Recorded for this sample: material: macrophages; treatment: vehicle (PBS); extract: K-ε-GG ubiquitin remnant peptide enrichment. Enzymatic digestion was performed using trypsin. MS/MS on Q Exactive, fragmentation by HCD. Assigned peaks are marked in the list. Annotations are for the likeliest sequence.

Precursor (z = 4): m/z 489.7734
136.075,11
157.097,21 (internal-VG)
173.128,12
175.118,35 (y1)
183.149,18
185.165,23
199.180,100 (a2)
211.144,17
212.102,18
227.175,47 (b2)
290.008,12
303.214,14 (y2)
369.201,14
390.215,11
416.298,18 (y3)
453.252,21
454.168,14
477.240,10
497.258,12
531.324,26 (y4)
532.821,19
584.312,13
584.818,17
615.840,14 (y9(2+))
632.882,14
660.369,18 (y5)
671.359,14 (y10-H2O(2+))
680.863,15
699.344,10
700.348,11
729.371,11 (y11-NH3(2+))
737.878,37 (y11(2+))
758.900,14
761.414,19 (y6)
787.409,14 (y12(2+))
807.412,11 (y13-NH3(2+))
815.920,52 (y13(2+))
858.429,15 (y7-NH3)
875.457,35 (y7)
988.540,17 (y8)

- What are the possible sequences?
  LLVGVDEK[+114.0429]LNTEDIKR
Confidence: secure
Other candidates: n/a

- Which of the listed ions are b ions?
  b2.

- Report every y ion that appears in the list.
  y1, y2, y3, y4, y5, y6, y7, y8, y9, y11, y12 and y13.